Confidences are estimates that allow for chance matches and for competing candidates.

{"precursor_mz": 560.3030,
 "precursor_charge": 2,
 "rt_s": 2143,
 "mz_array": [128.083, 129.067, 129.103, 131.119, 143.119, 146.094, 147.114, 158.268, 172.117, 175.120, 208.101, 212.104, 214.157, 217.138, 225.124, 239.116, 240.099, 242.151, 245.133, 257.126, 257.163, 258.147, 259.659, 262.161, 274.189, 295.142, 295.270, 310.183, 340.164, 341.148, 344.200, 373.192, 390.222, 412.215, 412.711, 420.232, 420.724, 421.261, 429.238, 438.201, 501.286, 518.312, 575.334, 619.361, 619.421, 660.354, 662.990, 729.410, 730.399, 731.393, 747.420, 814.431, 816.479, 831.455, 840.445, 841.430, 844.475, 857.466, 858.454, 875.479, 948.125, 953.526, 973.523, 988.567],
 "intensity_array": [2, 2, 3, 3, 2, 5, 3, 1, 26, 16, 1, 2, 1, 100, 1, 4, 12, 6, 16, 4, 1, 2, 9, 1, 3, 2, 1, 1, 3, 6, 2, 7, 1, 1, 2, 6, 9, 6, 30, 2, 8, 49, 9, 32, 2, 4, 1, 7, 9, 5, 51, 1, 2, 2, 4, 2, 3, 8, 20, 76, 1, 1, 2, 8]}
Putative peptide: MIQQTPFVR - 99%
Modified residues: none
Theoretical neutral mass: 1118.5906 Da
Precursor error: +0.7 ppm
Matched intensity: 76%
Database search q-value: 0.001
Cleavage: one end was not made by the enzyme
Order not fixed by the main ion series: none
Peak annotations:
m/z 175.120: y1
m/z 274.189: y2
m/z 421.261: y3
m/z 518.312: y4
m/z 259.659: y4++
m/z 619.361: y5
m/z 310.183: y5++
m/z 747.420: y6
m/z 875.479: y7
m/z 988.567: y8
m/z 245.133: b2
m/z 373.192: b3
m/z 257.163: y2-NH3
m/z 501.286: y4-NH3
m/z 729.410: y6-H2O
m/z 730.399: y6-NH3
m/z 857.466: y7-H2O
m/z 858.454: y7-NH3
m/z 429.238: y7-H2O++
m/z 217.138: a2
m/z 214.157: internal IQ-CO
m/z 242.151: internal IQ
m/z 257.126: internal QQ
m/z 344.200: internal PFV

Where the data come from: enzyme=trypsin. Instrument and fragmentation method: Orbitrap Exploris 480, HCD.